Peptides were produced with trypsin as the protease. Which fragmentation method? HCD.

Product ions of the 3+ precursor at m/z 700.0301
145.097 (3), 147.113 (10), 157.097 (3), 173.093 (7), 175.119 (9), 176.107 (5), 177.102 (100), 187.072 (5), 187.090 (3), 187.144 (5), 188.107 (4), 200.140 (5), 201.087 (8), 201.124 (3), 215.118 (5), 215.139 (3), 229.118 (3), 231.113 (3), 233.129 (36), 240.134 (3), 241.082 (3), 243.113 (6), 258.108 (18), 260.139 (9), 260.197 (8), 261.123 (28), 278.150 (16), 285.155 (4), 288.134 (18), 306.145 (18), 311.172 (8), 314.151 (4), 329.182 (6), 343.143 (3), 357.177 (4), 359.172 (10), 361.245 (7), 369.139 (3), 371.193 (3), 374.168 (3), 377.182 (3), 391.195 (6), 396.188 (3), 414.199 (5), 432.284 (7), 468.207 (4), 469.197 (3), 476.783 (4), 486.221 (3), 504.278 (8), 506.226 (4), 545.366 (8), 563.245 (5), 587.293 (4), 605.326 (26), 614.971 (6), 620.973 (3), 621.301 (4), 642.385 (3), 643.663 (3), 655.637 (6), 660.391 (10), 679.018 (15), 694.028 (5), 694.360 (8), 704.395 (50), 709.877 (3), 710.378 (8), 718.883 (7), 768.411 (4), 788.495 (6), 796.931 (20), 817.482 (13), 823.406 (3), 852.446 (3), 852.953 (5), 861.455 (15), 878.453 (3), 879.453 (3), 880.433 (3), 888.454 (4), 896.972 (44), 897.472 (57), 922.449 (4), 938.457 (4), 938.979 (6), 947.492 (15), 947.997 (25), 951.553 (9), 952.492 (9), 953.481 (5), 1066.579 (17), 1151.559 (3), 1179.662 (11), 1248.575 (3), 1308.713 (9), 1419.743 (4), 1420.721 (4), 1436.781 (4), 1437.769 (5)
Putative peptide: [Carbamidomethyl]-FTAEGVQEIDYKDIATLK
Est. probability: 85%
Next best: anything else [15%]
Modified residues: carbamidomethylation on the N-terminus
Elemental formula: C94H148N22O32
Calculated mass: 2097.0630 Da
Precursor mass error: +2.6 ppm
Explained intensity: 62%
Bond coverage: 17 of 17
Measured neutral mass: 2097.068 Da
Residues the ladder does not order: none
Interpreted peaks: 145.097: TA-CO internal | 147.113: y1 | 157.097: GV internal | 173.093: TA internal | 177.102: a1 | 187.072: EG internal | 187.144: TL-CO internal | 201.087: AE internal | 201.124: ID-CO internal | 215.139: TL internal | 229.118: ID internal | 258.108: QE internal | 260.197: y2 | 278.150: a2 | 285.155: GVQ internal | 288.134: b2-H2O | 306.145: b2 | 357.177: VQE internal | 359.172: b3-H2O | 361.245: y3 | 371.193: QEI internal | 377.182: b3 | 414.199: EGVQ internal | 432.284: y4 | 486.221: QEID internal | 506.226: b4 | 545.366: y5 | 563.245: b5 | 642.385: y6-H2O | 660.391: y6 | 694.028: p-H2O(3+) | 694.360: p-NH3(3+) | 709.877: y12-H2O(2+) | 710.378: y12-NH3(2+) | 718.883: y12(2+) | 788.495: y7 | 796.931: y14(2+) | 852.446: y15-H2O(2+) | 852.953: y15-H2O(2+) iso1 | 861.455: y15(2+) | 888.454: y16-NH3(2+) | 896.972: y16(2+) | 897.472: y16(2+) iso1 | 938.979: y17-NH3(2+) | 947.492: y17(2+) | 947.997: y17(2+) iso1 | 951.553: y8 | 1066.579: y9 | 1179.662: y10 | 1308.713: y11 | 1419.743: y12-NH3